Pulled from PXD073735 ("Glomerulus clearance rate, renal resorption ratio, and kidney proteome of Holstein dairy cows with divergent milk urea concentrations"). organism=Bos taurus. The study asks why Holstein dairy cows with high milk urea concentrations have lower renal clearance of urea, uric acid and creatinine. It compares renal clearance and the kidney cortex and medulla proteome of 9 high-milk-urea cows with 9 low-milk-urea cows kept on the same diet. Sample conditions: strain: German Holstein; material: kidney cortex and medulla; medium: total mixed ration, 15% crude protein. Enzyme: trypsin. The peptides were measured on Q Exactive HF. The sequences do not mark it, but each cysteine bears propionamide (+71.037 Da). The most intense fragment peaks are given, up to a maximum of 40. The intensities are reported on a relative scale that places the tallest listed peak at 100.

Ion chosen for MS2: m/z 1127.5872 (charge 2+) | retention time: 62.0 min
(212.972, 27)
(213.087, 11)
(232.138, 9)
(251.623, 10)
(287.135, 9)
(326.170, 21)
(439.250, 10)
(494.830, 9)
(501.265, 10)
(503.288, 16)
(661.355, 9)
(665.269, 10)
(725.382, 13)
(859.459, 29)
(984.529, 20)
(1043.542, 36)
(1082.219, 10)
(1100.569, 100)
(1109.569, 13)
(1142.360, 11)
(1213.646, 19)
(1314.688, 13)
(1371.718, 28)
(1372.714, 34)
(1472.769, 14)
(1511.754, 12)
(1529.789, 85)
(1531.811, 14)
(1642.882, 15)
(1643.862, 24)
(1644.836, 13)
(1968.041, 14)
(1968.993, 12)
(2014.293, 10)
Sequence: TGQPDLLGTGTLGPSPTGTGTLGR (confident)
Mods: none
Molecular formula: C95H160N28O35
Calculated monoisotopic mass: 2253.1601 Da
Precursor error: -0.1 ppm
Bonds covered: 13 of 23
From protein: Eva-1 homolog B (EVA1B, A6QLY9)
Location: 141-164
Organism: Bos taurus
Precursor neutral mass: 2253.160 Da
Annotated peaks: 213.087 int PD | 232.138 y2 | 287.135 b3 | 326.170 int PDL | 503.288 y5 | 661.355 y7 | 725.382 b7 | 859.459 y9 | 984.529 y21^2+ | 1043.542 y11 | 1100.569 y12 | 1213.646 y13 | 1314.688 y14 | 1371.718 y15 | 1372.714 y15 13C | 1472.769 y16 | 1511.754 y17-H2O | 1529.789 y17 | 1642.882 y18 | 1968.041 y21